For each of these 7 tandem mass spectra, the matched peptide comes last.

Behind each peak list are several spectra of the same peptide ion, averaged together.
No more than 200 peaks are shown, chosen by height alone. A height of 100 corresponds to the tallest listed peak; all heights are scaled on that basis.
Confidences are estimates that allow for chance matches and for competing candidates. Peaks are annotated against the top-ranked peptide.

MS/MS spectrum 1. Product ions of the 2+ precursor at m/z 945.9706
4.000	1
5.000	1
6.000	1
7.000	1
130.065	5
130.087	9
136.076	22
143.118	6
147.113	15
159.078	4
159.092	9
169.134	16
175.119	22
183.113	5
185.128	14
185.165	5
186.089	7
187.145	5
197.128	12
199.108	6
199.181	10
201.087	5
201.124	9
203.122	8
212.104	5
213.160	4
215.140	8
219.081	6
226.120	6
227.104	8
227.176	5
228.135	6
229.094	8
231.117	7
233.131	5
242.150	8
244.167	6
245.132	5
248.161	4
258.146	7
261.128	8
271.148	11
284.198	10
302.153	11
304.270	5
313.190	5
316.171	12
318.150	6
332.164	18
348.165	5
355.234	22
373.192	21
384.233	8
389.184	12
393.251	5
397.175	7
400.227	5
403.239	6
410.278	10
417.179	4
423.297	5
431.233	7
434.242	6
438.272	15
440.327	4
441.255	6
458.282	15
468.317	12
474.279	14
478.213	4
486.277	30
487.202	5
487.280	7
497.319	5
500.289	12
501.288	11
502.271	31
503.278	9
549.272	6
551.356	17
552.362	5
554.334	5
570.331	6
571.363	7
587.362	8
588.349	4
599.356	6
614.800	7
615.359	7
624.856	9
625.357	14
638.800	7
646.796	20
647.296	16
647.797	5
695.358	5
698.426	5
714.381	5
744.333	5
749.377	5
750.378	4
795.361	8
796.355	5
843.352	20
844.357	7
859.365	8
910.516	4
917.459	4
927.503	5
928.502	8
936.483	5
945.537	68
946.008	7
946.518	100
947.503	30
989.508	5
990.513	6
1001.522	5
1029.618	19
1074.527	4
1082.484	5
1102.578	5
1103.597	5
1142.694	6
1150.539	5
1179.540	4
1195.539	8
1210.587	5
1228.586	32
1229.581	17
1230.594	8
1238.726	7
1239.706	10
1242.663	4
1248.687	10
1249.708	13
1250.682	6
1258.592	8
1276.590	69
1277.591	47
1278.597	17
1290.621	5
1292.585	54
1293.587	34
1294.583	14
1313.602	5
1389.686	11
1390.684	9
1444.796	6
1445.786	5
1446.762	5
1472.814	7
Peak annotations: 147.113: y1 +K | 248.161: y2 +T | 434.242: y3 +W | 549.272: y4 +D | 749.377: y6 +SI | 1082.484: y9 +SDM | 1179.540: y10 +P | 1276.590: y11 +P | 638.800: y11++ | 1389.686: y12 +I | 695.358: y12++ | 201.124: b2 +I[Oxidation]A | 332.164: b3 +M | 502.271: b5 +LG | 615.359: b6 +I | 130.087: y1-NH3 | 1258.592: y11-H2O | 183.113: b2-H2O | 474.279: a5 | 587.362: a6 | 284.198: internal-LGI | 302.153: internal-MLG | 316.171: internal-AML | 373.192: internal-AMLG | 397.175: internal-PPSD | 159.092: imm(W) | 503.278: b5 iso1 | 750.378: y6 iso1 | 1277.591: y11 iso1 | 1278.597: y11 iso2 | 1390.684: y12 iso1
Sequence: I[Oxidation]AMLGIPPSDMSIDWTK
Confidence in the match: almost certain, 98%
Calculated monoisotopic mass: 1889.9267 Da
Organism: Escherichia coli

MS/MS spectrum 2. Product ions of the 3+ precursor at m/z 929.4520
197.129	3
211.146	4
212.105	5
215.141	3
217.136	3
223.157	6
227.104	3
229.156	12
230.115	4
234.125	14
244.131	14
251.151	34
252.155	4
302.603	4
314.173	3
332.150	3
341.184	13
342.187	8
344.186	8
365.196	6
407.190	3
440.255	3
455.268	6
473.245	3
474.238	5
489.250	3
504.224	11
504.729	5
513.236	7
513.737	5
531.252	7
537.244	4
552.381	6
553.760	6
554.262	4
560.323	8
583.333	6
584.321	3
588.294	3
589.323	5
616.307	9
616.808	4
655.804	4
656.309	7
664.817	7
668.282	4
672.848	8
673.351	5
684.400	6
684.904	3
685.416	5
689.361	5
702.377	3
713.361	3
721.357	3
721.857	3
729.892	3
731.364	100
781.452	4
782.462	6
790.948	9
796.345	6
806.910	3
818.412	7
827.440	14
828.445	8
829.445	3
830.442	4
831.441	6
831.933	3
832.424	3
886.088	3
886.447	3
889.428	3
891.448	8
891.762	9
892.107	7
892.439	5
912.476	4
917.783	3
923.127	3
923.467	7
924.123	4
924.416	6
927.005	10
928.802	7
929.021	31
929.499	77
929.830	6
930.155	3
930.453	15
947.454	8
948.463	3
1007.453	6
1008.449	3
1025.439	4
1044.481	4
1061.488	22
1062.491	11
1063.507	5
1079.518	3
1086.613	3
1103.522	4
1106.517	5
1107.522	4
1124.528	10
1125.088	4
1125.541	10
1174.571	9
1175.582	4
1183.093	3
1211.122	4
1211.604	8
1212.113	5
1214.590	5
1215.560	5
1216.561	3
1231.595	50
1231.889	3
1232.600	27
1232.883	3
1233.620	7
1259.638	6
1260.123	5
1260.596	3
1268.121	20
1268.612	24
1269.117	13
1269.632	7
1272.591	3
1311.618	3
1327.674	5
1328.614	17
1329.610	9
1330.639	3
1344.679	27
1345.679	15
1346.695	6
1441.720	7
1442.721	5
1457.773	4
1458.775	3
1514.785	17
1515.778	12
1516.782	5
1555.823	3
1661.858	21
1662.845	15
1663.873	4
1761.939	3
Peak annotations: 560.323: y4 | 689.361: y5 +E | 818.412: y6 +E | 947.454: y7 +E | 474.238: y7++ | 1061.488: y8 +N | 531.252: y8++ | 1174.571: y9 +I | 1231.595: y10 +G | 616.307: y10++ | 1344.679: y11 +L | 672.848: y11++ | 1457.773: y12 +I | 1514.785: y13 +G | 1761.939: y15 +VF[Deamidated] | 1125.541: y19++ | 1183.093: y20++ +D | 1211.604: y21++ +G | 891.762: y23+++ +HN | 251.151: b2 +IH | 365.196: b3 +N | 537.244: b5 +GD | 668.282: b6 +M | 796.345: b7 +Q | 924.416: b8 +Q | 1025.439: b9 +T | 513.236: b9++ | 1124.528: b10 +V | 1272.591: b11 +F[Deamidated] | 1555.823: b14 +GIL | 806.910: b15++ +G | 1044.481: y8-NH3 | 1214.590: y10-NH3 | 1327.674: y11-NH3 | 1259.638: y22-H2O++ | 1260.123: y22-NH3++ | 1328.614: y23-NH3++ | 1007.453: b9-H2O | 504.224: b9-H2O++ | 1106.517: b10-H2O | 553.760: b10-H2O++ | 1311.618: b12-H2O | 656.309: b12-H2O++ | 713.361: b13-NH3++ | 223.157: a2 | 923.467: precursor-H2O+++ | 212.105: internal-QT-H2O | 230.115: internal-QT | 252.155: b2 iso1 | 504.729: b9-H2O++ iso1 | 513.737: b9++ iso1 | 554.262: b10-H2O++ iso1 | 616.808: y10++ iso1 | 673.351: y11++ iso1 | 892.107: y23+++ iso1 | 892.439: y23+++ iso2 | 948.463: y7 iso1 | 1008.449: b9-H2O iso1 | 1062.491: y8 iso1 | 1063.507: y8 iso2 | 1107.522: b10-H2O iso1 | 1175.582: y9 iso1 | 1212.113: y21++ iso1 | 1232.600: y10 iso1 | 1233.620: y10 iso2 | 1345.679: y11 iso1 | 1346.695: y11 iso2 | 1458.775: y12 iso1 | 1515.778: y13 iso1 | 1516.782: y13 iso2
Sequence: IHNGDMQQTVF[Deamidated]GILGINEEEQREK
Confidence in the match: almost certain, 99%
Calculated monoisotopic mass: 2785.3341 Da
Organism: Escherichia coli

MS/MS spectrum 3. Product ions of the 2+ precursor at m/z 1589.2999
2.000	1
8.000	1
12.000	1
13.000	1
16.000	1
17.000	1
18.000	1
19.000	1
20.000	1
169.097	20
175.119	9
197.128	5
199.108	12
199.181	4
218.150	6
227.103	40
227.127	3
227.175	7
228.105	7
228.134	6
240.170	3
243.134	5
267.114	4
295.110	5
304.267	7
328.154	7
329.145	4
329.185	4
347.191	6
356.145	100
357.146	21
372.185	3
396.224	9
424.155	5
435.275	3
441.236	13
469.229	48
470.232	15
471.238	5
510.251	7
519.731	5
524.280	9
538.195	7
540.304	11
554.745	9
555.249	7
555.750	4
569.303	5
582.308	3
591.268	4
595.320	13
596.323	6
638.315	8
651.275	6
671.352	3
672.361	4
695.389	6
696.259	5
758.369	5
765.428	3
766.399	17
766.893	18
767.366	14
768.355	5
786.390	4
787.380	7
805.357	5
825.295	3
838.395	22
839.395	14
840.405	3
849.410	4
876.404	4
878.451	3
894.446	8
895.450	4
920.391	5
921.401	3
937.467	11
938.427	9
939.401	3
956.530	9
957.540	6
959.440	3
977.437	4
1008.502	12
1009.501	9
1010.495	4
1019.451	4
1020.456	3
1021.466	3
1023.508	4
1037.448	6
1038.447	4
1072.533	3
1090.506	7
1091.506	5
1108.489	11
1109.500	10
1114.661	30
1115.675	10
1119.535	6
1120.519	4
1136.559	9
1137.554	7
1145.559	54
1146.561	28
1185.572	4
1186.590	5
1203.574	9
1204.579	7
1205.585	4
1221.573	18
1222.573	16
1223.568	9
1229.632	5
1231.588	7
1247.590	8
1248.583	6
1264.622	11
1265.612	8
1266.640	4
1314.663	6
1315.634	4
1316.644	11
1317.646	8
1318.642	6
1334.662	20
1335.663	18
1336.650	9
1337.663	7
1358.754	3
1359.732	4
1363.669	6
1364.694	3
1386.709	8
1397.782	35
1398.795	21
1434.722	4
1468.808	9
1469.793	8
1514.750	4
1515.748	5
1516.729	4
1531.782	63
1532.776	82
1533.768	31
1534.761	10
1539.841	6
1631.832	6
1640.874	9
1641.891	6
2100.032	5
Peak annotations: 218.150: y2 +AK | 347.191: y3 +E | 510.251: y4 +Y | 638.315: y5 +Q | 767.366: y6 +E | 838.395: y7 +A | 937.467: y8 +V | 1008.502: y9 +A | 1136.559: y10 +Q | 1264.622: y11 +Q | 1363.669: y12 +V | 1531.782: y14 +PA | 329.185: y3-H2O | 1119.535: y10-NH3 | 1247.590: y11-NH3 | 1514.750: y14-NH3 | 839.395: y7 iso1 | 840.405: y7 iso2 | 1009.501: y9 iso1 | 1010.495: y9 iso2 | 1137.554: y10 iso1 | 1248.583: y11-NH3 iso1 | 1265.612: y11 iso1 | 1364.694: y12 iso1 | 1515.748: y14-NH3 iso1 | 1516.729: y14-NH3 iso2 | 1532.776: y14 iso1 | 1533.768: y14 iso2 | 1534.761: y14 iso3
Sequence: GGFGGC[Carbamidomethyl]IVALFPEELVPAVQQAVAEQYEAK
Confidence in the match: highly likely, 90%
Calculated monoisotopic mass: 3176.5852 Da

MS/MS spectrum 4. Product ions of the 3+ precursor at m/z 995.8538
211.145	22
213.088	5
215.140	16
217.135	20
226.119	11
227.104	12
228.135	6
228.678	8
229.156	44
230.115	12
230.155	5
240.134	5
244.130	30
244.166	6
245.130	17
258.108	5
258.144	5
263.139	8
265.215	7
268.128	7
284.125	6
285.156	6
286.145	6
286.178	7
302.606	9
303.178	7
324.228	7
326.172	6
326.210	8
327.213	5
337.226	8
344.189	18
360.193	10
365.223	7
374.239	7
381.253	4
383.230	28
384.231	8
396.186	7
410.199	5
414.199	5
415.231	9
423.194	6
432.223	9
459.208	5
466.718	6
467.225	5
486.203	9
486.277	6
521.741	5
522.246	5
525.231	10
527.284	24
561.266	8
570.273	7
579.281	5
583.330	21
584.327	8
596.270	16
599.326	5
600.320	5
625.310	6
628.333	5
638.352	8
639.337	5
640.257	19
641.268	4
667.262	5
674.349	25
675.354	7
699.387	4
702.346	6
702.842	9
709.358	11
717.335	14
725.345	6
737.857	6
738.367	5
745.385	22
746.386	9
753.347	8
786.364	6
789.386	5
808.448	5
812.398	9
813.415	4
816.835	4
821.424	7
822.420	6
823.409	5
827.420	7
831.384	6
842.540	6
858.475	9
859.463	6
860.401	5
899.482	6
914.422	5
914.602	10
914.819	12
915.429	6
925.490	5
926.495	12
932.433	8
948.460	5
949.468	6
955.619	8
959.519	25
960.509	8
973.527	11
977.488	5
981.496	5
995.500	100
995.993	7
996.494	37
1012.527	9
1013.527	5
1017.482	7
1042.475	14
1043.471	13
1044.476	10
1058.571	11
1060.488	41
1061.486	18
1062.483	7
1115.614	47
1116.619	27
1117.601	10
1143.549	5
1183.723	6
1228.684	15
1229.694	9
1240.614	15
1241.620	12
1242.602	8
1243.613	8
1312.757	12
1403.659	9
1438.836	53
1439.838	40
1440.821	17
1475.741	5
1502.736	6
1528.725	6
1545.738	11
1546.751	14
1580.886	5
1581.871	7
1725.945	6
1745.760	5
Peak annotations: 303.178: y2 +QR | 432.223: y3 +E | 561.266: y4 +E | 745.385: y6 +AL | 858.475: y7 +L | 959.519: y8 +T | 1058.571: y9 +V | 1115.614: y10 +G | 1228.684: y11 +L | 1438.836: y13 +PI | 1580.886: y15 +AA | 1017.482: b8 | 240.134: internal-AAP | 258.144: internal-GVT | 286.178: internal-TLA | 324.228: internal-PIL | 381.253: internal-PILG | 746.386: y6 iso1 | 859.463: y7 iso1 | 960.509: y8 iso1 | 1116.619: y10 iso1 | 1229.694: y11 iso1 | 1439.838: y13 iso1 | 1440.821: y13 iso2 | 1581.871: y15 iso1
Sequence: HLEFFNTQPF[Nitro]VAAPILGVTLALEEQR
Confidence in the match: highly likely, 90%
Calculated monoisotopic mass: 2984.5396 Da
Organism: Escherichia coli

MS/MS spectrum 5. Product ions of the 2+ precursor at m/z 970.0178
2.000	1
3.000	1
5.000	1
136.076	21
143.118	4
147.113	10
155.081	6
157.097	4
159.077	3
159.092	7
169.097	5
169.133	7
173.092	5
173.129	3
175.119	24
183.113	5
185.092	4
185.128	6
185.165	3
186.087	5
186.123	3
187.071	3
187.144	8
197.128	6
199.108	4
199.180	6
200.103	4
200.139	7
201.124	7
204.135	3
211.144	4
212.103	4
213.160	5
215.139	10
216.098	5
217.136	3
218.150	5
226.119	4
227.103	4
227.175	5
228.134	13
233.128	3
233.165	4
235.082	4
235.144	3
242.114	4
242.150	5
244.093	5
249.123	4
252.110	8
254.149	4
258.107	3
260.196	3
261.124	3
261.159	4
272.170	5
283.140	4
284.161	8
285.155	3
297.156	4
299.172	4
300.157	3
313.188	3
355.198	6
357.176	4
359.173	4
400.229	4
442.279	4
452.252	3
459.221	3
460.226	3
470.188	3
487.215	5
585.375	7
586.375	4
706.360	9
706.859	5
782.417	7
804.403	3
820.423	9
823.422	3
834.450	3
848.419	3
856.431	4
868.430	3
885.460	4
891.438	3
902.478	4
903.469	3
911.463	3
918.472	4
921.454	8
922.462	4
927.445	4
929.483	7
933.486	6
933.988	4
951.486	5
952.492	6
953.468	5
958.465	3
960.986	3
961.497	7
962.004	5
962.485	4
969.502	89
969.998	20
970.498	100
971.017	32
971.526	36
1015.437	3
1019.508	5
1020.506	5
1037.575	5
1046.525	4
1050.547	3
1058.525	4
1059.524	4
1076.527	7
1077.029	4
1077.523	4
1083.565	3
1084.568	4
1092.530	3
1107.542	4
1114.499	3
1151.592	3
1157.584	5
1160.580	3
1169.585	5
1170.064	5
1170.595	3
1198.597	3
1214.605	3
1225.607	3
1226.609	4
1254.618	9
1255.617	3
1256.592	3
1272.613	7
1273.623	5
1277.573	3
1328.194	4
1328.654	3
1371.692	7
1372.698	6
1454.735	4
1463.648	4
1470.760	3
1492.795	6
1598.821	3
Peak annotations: 175.119: y1 +R | 272.170: y2 +P | 442.279: y4 +AV | 929.483: y8 | 1058.525: y9 +E | 1272.613: y11 +DV | 1371.692: y12 +V | 1470.760: y13 +V | 1598.821: y15 +GA | 856.431: y16++ +I | 228.134: b2 +QV | 911.463: y8-H2O | 1254.618: y11-H2O | 452.252: b5-NH3 | 200.139: a2 | 960.986: precursor-H2O++ | 961.497: precursor-NH3++ | 242.150: internal-IGA | 962.004: precursor-NH3++ iso1 | 1059.524: y9 iso1 | 1255.617: y11-H2O iso1 | 1273.623: y11 iso1 | 1372.698: y12 iso1
Sequence: QVIGAVVDVEFPQDAVPR
Confidence in the match: almost certain, 98%
Calculated monoisotopic mass: 1938.0211 Da
Organism: Escherichia coli

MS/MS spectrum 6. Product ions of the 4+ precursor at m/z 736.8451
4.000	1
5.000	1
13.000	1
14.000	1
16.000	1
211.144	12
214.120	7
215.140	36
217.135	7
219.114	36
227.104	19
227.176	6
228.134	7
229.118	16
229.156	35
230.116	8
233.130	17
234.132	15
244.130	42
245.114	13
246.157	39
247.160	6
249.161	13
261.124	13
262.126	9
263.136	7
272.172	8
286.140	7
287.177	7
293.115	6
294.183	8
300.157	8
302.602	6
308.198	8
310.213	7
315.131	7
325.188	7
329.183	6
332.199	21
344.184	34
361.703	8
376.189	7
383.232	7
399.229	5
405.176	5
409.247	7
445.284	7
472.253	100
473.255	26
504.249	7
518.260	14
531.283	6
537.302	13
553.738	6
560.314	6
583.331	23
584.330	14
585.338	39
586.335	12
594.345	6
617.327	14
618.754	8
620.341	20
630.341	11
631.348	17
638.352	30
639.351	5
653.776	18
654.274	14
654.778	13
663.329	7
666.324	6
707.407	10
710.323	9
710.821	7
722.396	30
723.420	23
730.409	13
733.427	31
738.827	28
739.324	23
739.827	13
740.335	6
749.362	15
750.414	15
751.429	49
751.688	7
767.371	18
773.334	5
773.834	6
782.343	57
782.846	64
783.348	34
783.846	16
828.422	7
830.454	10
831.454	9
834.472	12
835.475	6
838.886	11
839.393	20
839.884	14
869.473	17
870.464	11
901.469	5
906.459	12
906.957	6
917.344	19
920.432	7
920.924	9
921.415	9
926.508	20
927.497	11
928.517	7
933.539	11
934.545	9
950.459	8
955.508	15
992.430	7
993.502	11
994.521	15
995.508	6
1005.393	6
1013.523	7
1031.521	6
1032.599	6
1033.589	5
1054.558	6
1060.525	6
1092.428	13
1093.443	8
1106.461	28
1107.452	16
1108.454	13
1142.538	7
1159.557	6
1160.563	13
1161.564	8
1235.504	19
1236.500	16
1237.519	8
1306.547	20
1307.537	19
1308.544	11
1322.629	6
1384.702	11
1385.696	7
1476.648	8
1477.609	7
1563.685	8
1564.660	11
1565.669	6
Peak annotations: 246.157: y2 +AR | 472.253: y4 +PE | 585.338: y5 +L | 722.396: y6 +H | 361.703: y6++ | 869.473: y7 +F | 219.114: b2 +FA | 332.199: b3 +I | 445.284: b4 +I | 560.314: b5 +D | 631.348: b6 +A | 1159.557: b11 | 1322.629: b12 +Y | 1235.504: y10-NH3 | 1142.538: b11-NH3 | 286.140: internal-DAV | 300.157: internal-IDA | 329.183: internal-SGLA | 399.229: internal-IDAV | 247.160: y2 iso1 | 473.255: y4 iso1 | 586.335: y5 iso1 | 870.464: y7 iso1 | 1236.500: y10-NH3 iso1 | 1237.519: y10-NH3 iso2
Sequence: FAIIDAVNGEEYLSGLAEC[Phospho]FHLPEAR
Confidence in the match: highly likely, 90%
Calculated monoisotopic mass: 2943.3514 Da
Organism: Escherichia coli

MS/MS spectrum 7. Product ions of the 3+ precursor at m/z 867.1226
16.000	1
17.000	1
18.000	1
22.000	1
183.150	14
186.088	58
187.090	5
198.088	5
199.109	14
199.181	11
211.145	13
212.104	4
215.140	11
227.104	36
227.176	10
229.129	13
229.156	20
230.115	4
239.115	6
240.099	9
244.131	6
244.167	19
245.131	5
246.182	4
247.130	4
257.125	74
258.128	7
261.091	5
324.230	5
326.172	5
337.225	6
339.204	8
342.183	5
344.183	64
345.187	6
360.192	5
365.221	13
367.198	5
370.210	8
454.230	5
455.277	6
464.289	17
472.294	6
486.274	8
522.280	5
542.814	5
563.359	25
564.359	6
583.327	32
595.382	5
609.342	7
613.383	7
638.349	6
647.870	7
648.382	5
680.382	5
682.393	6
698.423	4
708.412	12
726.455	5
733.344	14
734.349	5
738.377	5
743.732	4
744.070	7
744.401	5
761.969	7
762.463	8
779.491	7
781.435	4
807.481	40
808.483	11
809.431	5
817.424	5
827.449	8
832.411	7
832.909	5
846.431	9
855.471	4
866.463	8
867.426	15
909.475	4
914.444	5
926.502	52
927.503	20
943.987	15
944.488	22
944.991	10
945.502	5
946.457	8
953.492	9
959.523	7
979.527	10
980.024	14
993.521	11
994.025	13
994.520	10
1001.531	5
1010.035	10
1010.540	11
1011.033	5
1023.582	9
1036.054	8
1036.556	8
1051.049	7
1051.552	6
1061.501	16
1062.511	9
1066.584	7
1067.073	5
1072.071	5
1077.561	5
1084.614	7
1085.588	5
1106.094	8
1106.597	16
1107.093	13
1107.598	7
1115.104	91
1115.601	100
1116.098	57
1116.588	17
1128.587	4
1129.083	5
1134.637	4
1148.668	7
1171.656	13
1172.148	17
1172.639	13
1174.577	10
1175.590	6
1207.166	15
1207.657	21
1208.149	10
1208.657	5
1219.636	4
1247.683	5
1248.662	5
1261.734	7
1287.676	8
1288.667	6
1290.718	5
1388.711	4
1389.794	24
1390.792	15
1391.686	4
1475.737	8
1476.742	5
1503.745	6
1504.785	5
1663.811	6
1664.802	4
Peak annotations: 244.167: y2 +PK | 698.423: y6 | 1023.582: y9 +PVE | 1503.745: y13 | 953.492: y17++ | 1010.035: y18++ +L | 186.088: b2 +NA | 257.125: b3 +A | 370.210: b4 +L | 944.488: y17-H2O++ | 1001.531: y18-NH3++ | 239.115: b3-H2O | 240.099: b3-NH3 | 229.129: a3 | 326.172: internal-PVE | 342.183: internal-QNV | 187.090: b2 iso1 | 258.128: b3 iso1 | 944.991: y17-H2O++ iso1 | 945.502: y17-H2O++ iso2 | 1010.540: y18++ iso1 | 1011.033: y18++ iso2
Sequence: NAALPNLFAALLAEEPVEIQNVPK + a potassium ion in place of a proton (+37.956 Da) (site open)
Confidence in the match: highly likely, 90%

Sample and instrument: The material is from Escherichia coli. Fragmented using HCD.